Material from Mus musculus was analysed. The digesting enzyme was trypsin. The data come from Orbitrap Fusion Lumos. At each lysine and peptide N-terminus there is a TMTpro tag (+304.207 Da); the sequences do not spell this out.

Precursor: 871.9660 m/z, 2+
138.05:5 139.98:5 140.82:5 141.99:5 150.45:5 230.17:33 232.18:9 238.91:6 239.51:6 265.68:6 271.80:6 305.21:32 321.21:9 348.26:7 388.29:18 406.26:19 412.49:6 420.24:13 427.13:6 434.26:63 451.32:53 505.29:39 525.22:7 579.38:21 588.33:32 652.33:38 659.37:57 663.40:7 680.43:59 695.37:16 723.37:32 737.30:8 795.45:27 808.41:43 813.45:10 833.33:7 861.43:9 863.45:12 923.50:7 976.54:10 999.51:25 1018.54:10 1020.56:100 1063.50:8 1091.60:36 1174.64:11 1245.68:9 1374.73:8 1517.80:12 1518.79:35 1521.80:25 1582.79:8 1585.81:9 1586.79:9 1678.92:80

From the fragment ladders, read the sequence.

Precursor (2+) at m/z 871.9660: neutral mass 1741.917 Da.

The y series goes from the C-terminus, and its starting value is water plus a proton (19.018):
y1 451.32: +432.30 = K(+304.21)
y2 579.38: +128.06 = Q
y3 680.43: +101.05 = T
y4 795.45: +115.02 = D
y ion 923.50: +128.05 = maybe Q, or A + G; order not shown
y ion 1020.56: +97.06 = P
y ion 1091.60: +71.04 = A
From the final y ion to the full peptide (MH+): 651.32 = a stretch of undetermined residues

b series read N-terminus first; origin at a proton (1.007):
b1 434.26: +433.25 = E with the terminal +304.21
b2 505.29: +71.03 = A
b3 652.33: +147.04 = M(+15.99)
b4 723.37: +71.04 = A
b ion 1063.50: +340.13 = a stretch of undetermined residues
What is left from the last b ion to MH+ less water: 661.41 = a stretch of undetermined residues

Sequence with mass gaps: EAM(ox)AP<gap 128.05>DTQK.

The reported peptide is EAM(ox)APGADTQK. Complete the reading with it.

128.05: GA, 128.059 by calculation
The peptide's calculated mass is 1741.917 Da.

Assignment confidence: 99%
Peaks accounted for:
* 451.32 = y1
* 579.38 = y2
* 680.43 = y3
* 795.45 = y4
* 923.50 = y6
* 1020.56 = y7
* 1091.60 = y8
* 434.26 = b1
* 505.29 = b2
* 652.33 = b3
* 723.37 = b4
* 1063.50 = b8
* 663.40 = y3-NH3
* 1174.64 = y9-CH4SO
* 1245.68 = y10-CH4SO
* 588.33 = b3-CH4SO
* 659.37 = b4-CH4SO
* 813.45 = b6-CH4SO
* 999.51 = b8-CH4SO
* 406.26 = a1
* 695.37 = a4
* 863.45 = parent-NH3²⁺
* 305.21 = intact tag